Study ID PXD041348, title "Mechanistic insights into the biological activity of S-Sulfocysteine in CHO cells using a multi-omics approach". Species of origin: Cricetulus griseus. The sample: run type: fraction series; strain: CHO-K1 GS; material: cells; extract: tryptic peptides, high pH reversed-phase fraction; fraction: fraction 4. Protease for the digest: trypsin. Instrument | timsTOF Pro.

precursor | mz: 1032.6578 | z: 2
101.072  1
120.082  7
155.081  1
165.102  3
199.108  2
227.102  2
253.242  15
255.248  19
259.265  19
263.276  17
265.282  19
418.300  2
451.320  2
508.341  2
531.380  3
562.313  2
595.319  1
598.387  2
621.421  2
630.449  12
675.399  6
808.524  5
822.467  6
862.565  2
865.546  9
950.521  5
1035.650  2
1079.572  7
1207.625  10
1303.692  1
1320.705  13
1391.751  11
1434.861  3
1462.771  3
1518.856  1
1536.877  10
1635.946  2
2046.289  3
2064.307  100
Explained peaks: y(1) 451.32, y(2) 508.34, y(3) 621.42, y(6) 862.57, y(11) 1434.86, b(1) 418.30, b(2) 531.38, b(3) 630.45, precursor 2064.31, imm. Q 101.07, imm. F 120.08
Matches:
- [+304.2071]-ILVPTQFVGAIIGK[+304.2071] (confidence 55%)
- [+304.2071]-LLVPTQFVGAIIGK[+304.2071] (confidence 30%)
Likely co-fragmented peptide: [+304.2071]-QEIFQEQLAAVPEFQGLGPLFK[+304.2071] (3+), giving b(2) 562.31, y(2) 598.39, b(3) 675.40, y(4) 808.52, b(4) 822.47, y(5) 865.55, b(5) 950.52, y(7) 1035.65, b(6) 1079.57, b(7) 1207.63, b(8) 1320.71, b(9) 1391.75, y(11) 1536.88, y(12) 1635.95